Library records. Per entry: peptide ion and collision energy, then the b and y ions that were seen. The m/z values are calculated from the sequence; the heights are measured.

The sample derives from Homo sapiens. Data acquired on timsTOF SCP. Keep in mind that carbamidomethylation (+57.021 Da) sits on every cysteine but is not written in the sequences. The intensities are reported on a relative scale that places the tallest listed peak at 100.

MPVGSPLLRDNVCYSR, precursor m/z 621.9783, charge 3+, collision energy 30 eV
328.169 42 b3
457.195 47 y7(2+)
472.222 28 b5
569.275 32 b6
591.788 58 y9(2+)
696.856 32 y11(2+)
768.883 42 y13(2+)
818.417 100 y14(2+)
866.944 44 y15(2+)

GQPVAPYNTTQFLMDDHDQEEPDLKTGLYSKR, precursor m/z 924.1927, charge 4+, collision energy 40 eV
283.140 42 b3
303.214 12 y2
382.208 28 b4
390.246 50 y3
453.246 100 b5
533.324 37 y9(2+)
553.309 79 y4
639.364 47 y11(2+)
713.362 31 b7
723.415 34 y6
768.407 41 y13(2+)
824.462 74 y7
958.479 22 y16(2+)
1015.993 87 y17(2+)
1139.026 29 y19(2+)
1406.764 48 y12

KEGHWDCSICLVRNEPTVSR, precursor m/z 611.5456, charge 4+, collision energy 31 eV
262.151 29 y2
315.166 34 b3
361.219 38 y3
377.169 36 b6(2+)
452.225 44 b4
479.757 42 y8(2+)
500.701 73 b8(2+)
529.291 58 y9(2+)
559.320 43 y5
585.833 38 y10(2+)
637.258 22 b10(2+)
638.305 29 b5
665.848 100 y11(2+)
722.390 29 y12(2+)
753.331 19 b6
765.906 35 y13(2+)
802.405 14 y7
845.922 28 y14(2+)
903.435 52 y15(2+)
942.928 23 b15(2+)
1000.394 11 b8
1113.478 13 b9

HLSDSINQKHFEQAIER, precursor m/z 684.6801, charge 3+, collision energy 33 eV
251.150 49 b2
304.162 63 y2
453.209 58 b4
488.283 33 y4
540.241 50 b5
579.307 59 y9(2+)
580.794 63 b10(2+)
616.341 100 y5
643.336 79 y10(2+)
653.325 33 b6
718.849 37 b12(2+)
745.384 40 y6
756.900 76 y12(2+)
767.368 78 b7
818.397 54 b14(2+)
892.452 67 y7
901.445 33 y15(2+)
957.987 21 y16(2+)
1023.522 18 b9
1029.511 19 y8

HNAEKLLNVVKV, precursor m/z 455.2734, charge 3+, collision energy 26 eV
246.181 42 y2
323.146 35 b3
345.250 42 y3
403.730 79 b7(2+)
444.318 37 y4
452.189 47 b4
460.751 54 b8(2+)
510.285 22 b9(2+)
558.361 93 y5
559.819 76 b10(2+)
580.284 100 b5
613.877 41 y11(2+)
671.445 19 y6
784.529 10 y7
806.452 60 b7
1041.667 20 y9

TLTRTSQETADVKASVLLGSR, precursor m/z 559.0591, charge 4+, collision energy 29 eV
319.172 100 y3
432.257 67 y4
459.238 43 b8(2+)
465.790 68 y9(2+)
515.324 68 y10(2+)
545.280 21 b10(2+)
545.341 68 y5
608.356 46 y12(2+)
658.880 60 y13(2+)
660.367 77 b6
723.402 69 y14(2+)
731.441 54 y7
787.431 66 y15(2+)
788.426 9 b7
802.478 23 y8
930.573 27 y9
1029.641 11 y10
1204.580 32 b11
1215.706 26 y12

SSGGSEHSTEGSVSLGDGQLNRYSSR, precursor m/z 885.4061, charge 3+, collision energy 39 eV
391.699 82 y6(2+)
480.189 26 b10(2+)
505.189 89 b6
540.781 62 y9(2+)
642.248 60 b7
729.280 73 b8
730.318 100 b16(2+)
776.397 54 y14(2+)
787.832 88 b17(2+)
848.424 76 y16(2+)
963.469 49 y18(2+)
1006.985 38 y19(2+)

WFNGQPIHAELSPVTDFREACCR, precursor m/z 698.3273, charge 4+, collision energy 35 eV
334.155 29 b2
448.198 29 b3
495.180 25 y3
499.718 31 y7(2+)
505.219 40 b4
526.259 36 b9(2+)
566.217 14 y4
633.278 16 b5
647.322 50 b11(2+)
657.290 35 y10(2+)
690.838 59 b12(2+)
695.260 25 y5
705.816 100 y11(2+)
749.332 42 y12(2+)
805.874 54 y13(2+)
870.396 32 y14(2+)
905.914 72 y15(2+)
974.444 37 y16(2+)
998.430 43 y7
1030.986 25 y17(2+)
1079.512 46 y18(2+)
1214.504 41 y9

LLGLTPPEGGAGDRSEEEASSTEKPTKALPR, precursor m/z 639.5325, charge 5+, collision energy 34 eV
227.175 78 b2
272.172 36 y2
284.197 89 b3
385.256 70 y3
391.748 12 y7(2+)
455.795 12 y8(2+)
456.293 27 y4
498.329 86 b5
520.317 45 y9(2+)
584.388 100 y5
595.381 60 b6
657.872 51 y12(2+)
685.436 41 y6
782.488 82 y7
822.434 59 y15(2+)
983.971 99 b20(2+)